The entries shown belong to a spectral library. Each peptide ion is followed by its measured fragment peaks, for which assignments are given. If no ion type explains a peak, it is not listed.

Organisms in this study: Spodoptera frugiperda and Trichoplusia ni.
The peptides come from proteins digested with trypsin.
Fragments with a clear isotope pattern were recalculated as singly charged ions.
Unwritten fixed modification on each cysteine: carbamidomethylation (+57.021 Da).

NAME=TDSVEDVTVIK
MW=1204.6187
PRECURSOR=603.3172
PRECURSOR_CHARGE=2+
Peak|Peak m/z|INTENSITY|ion
1|129.102|13|y(1)-H2O
2|130.087|6|y(1)-NH3
3|147.113|21|y(1)
4|189.087|25|a(2)
5|217.082|52|b(2)
6|260.198|34|y(2)
7|286.103|33|b(3)-H2O
8|304.113|27|b(3)
9|385.170|6|b(4)-H2O
10|460.317|12|y(4)
11|559.389|7|y(5)
12|674.409|17|y(6)
13|803.449|100|y(7)
14|902.528|23|y(8)
15|989.552|57|y(9)
Estimated confidence: 99%

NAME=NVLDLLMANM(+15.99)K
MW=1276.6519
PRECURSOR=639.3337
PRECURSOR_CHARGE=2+
Peak|Peak m/z|INTENSITY|ion
1|129.102|3|y(1)-H2O
2|186.124|100|a(2)
3|214.119|39|b(2)
4|294.150|4|y(2)
5|327.203|6|b(3)
6|342.203|12|int LDL
7|408.194|14|y(3)
8|442.230|6|b(4)
9|479.228|14|y(4)
10|546.272|6|y(5)-CH4SO
11|610.268|26|y(5)
12|659.358|12|y(6)-CH4SO
13|723.353|20|y(6)
14|836.436|11|y(7)
15|887.464|22|y(8)-CH4SO
16|951.459|21|y(8)
17|1064.547|46|y(9)
Estimated confidence: 99%

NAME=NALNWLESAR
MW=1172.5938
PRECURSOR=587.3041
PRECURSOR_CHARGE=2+
Peak|Peak m/z|INTENSITY|ion
1|158.093|100|a(2)
2|159.094|15|W immonium
3|175.119|17|y(1)
4|186.087|91|b(2)
5|299.173|86|b(3)
6|333.189|31|y(3)
7|462.232|79|y(4)
8|575.314|48|y(5)
9|761.393|45|y(6)
10|875.440|72|y(7)
11|988.523|14|y(8)
Estimated confidence: 99%